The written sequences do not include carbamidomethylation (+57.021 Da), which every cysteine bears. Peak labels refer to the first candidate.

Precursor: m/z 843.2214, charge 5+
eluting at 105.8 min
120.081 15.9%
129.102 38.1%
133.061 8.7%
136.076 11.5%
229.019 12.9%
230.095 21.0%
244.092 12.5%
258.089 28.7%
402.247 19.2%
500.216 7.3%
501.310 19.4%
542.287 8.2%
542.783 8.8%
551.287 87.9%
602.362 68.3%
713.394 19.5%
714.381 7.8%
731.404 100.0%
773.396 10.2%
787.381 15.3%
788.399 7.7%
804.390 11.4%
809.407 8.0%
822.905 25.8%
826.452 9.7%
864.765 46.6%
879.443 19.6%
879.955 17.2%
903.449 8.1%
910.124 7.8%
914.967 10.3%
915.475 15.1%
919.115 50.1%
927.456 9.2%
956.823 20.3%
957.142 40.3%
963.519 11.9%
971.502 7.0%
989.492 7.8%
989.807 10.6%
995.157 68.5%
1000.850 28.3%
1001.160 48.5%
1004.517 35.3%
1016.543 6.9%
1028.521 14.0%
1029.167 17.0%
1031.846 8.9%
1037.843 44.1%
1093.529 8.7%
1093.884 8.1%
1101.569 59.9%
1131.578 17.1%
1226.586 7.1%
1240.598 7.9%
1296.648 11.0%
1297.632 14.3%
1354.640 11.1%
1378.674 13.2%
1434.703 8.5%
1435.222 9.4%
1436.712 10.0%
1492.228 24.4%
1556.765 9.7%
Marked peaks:
m/z 731.40: y6
m/z 551.29: y9²⁺
m/z 995.16: b26³⁺
m/z 602.36: y5
m/z 1101.57: y9
m/z 919.12: b24³⁺
m/z 864.77: b23³⁺
m/z 1037.84: b27³⁺
m/z 1004.52: y8
m/z 258.09: int. PC
m/z 822.91: b15²⁺
m/z 1492.23: b26²⁺
m/z 230.10: int. PC-CO
m/z 956.82: b25³⁺
m/z 879.44: b16²⁺
m/z 713.39: y6-H2O
m/z 501.31: y4
m/z 402.25: y3
m/z 1131.58: b10
m/z 120.08: Imm-F
m/z 787.38: b14²⁺
m/z 915.48: b17²⁺+i
m/z 244.09: int. QD
m/z 136.08: Imm-Y
m/z 804.39: b7
m/z 1296.65: b23²⁺
m/z 914.97: b17²⁺
m/z 1436.71: b13
m/z 1556.77: b14-NH3
m/z 542.78: y9-NH3²⁺
m/z 1434.70: b25²⁺
m/z 542.29: y9-H2O²⁺
m/z 903.45: b8
m/z 714.38: y6-NH3
m/z 500.22: int. PCLE
m/z 971.50: b18²⁺
m/z 1016.54: b9
Match: KFDLGQDVIDFTGHALALYRTDDYLDQPCLETVNRI, probability 99%
Modified residues: only the fixed ones; Formula: C187H287N49O60S; Matched intensity: 71%; Bonds covered: 20 of 35; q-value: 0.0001; Taxon: Homo sapiens; Precursor neutral mass: 4211.071 Da; Residues the ladder does not order: K1-D7, F11-G13, Y19-D23, C29-L30, N34-I36

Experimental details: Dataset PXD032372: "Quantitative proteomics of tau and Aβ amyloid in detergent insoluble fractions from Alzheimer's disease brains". The sample was prepared from Homo sapiens. enzyme=Lys-N. Spectra from Orbitrap Eclipse, fragmentation method HCD.